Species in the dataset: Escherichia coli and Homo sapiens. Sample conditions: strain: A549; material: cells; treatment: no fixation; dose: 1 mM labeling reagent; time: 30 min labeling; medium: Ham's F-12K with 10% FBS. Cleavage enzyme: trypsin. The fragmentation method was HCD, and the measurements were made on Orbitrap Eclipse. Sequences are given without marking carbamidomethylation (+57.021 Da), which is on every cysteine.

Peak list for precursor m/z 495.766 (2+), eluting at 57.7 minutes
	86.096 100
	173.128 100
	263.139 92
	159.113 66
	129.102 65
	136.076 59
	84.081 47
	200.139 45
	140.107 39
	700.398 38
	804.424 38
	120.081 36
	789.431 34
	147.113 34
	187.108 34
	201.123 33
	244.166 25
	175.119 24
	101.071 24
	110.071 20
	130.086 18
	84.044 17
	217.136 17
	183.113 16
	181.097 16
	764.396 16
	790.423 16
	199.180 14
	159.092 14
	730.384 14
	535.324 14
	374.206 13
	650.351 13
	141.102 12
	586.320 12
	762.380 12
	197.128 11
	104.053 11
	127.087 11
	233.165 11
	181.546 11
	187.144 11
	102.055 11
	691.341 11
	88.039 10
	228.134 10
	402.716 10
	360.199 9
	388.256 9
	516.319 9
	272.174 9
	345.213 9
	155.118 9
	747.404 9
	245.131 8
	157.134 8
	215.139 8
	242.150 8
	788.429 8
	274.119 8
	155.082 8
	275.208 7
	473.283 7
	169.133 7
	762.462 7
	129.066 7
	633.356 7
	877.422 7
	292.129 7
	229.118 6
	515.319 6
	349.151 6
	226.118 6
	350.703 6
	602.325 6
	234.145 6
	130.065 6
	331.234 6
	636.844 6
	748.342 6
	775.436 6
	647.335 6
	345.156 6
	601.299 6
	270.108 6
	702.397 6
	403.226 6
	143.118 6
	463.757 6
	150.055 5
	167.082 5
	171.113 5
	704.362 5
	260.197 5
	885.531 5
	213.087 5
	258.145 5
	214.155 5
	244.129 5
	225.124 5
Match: SVGPDFGK(+56.03)K
ID confidence: probable
Other possibilities: none
PTMs: propionylation on K8; Molecular formula: C45H71N11O14; Theoretical neutral mass: 989.5182 Da; Source protein: DNA-dependent protein kinase catalytic subunit (PRKDC, P78527); Position in protein: 2695-2703; Species: Homo sapiens; Observed mass: 989.517 Da
Annotated peaks: 84.081 -> imm K-NH3; 88.039 -> imm D; 120.081 -> imm F; 129.102 -> y1-H2O; 130.086 -> y1-NH3; 147.113 -> y1; 159.113 -> a2; 187.108 -> b2; 226.118 -> b3-H2O; 244.129 -> b3; 331.234 -> y2; 374.206 -> y6^2+; 388.256 -> y3; 402.716 -> y7^2+; 535.324 -> y4; 650.351 -> y5; 730.384 -> y6-NH3; 747.404 -> y6; 804.424 -> y7